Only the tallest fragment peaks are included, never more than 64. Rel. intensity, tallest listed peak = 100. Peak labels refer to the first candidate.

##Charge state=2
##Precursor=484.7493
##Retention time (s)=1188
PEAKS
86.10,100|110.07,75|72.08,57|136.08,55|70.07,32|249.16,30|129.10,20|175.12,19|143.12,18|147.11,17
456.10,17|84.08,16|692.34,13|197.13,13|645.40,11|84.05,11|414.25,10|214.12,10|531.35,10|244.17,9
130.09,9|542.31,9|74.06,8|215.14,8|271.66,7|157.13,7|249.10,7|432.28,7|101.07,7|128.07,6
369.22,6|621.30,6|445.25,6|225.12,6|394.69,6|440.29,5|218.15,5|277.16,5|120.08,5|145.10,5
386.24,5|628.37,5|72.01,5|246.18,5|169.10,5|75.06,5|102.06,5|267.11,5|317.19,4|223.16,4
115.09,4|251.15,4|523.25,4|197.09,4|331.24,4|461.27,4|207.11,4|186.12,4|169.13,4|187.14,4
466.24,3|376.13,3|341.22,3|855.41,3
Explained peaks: 147.11 y1 +K; 246.18 y2 +V; 461.27 y5 +SGA; 621.30 y6 +C(cam); 692.34 y7 +A; 855.41 y8 +Y; 277.16 b2 +LY; 129.10 y1-H2O; 130.09 y1-NH3; 249.16 a2; 376.13 int. AC(cam)SG; 72.08 Imm-V; 84.08 Imm-K-NH3; 86.10 Imm-L/I; 136.08 Imm-Y
Suggested sequence: LYAC(cam)SGAVK
How sure: very strong, 99%
Chemical formula: C42H69N11O13S; Calculated mass: 967.4797 Da; Precursor mass error: +4.5 ppm; Matched intensity: 45%; Source protein: DsrE/DsrF-like family protein (KsCSTR_29720, Q1Q5P6); Residues: 96-104; Precursor neutral mass: 967.484 Da

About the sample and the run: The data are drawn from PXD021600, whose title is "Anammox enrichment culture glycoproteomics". Organisms in this study: Candidatus Kuenenia stuttgartensis and Candidatus Brocadia sapporoensis. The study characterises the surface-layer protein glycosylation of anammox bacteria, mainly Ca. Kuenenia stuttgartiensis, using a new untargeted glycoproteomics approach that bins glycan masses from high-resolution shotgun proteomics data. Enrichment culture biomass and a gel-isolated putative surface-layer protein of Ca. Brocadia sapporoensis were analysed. Sample conditions: material: enrichment culture biomass. Digestion was done with trypsin. For these measurements the instrument was Q Exactive and fragmentation was done by HCD.